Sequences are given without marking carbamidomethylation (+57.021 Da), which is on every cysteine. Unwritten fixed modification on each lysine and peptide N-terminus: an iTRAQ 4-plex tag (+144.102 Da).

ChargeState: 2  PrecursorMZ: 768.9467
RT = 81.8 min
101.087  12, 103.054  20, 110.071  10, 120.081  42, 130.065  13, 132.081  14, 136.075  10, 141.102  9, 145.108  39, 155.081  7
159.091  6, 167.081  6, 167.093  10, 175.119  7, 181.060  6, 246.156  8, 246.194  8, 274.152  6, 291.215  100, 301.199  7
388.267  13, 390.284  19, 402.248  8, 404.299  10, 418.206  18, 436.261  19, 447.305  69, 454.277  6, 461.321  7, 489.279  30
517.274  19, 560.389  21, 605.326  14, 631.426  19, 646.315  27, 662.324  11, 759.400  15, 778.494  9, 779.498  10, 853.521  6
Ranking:
  ESGVELFAIGVK	99%
Calculated mass: 1535.8803 Da | Intensity explained: 64% | Source protein: Collagen alpha-1(XIV) chain (COL14A1, Q05707) | Residues: 284-295 | Order not fixed by the main ion series: S2-G3
Peaks accounted for:
101.087  12 unassigned, 103.054  20 unassigned, 110.071  10 unassigned, 120.081  42 imm. F, 130.065  13 unassigned, 132.081  14 unassigned, 136.075  10 unassigned, 141.102  9 unassigned, 145.108  39 whole tag, 155.081  7 unassigned
159.091  6 unassigned, 167.081  6 unassigned, 167.093  10 unassigned, 175.119  7 unassigned, 181.060  6 unassigned, 246.156  8 a1, 246.194  8 unassigned, 274.152  6 b1, 291.215  100 y1, 301.199  7 unassigned
388.267  13 unassigned, 390.284  19 y2, 402.248  8 unassigned, 404.299  10 unassigned, 418.206  18 b3, 436.261  19 unassigned, 447.305  69 y3, 454.277  6 unassigned, 461.321  7 unassigned, 489.279  30 a4
517.274  19 b4, 560.389  21 y4, 605.326  14 unassigned, 631.426  19 y5, 646.315  27 b5, 662.324  11 unassigned, 759.400  15 b6, 778.494  9 y6, 779.498  10 unassigned, 853.521  6 unassigned

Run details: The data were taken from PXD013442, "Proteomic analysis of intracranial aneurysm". Species: Homo sapiens. Conditions of this sample: material: brain vessel tissue; groups in itraq mix: control and three intracranial aneurysm subgroups (pooled). Proteins were subjected to digestion with trypsin. Fragment spectra were generated by HCD and measured on LTQ Orbitrap.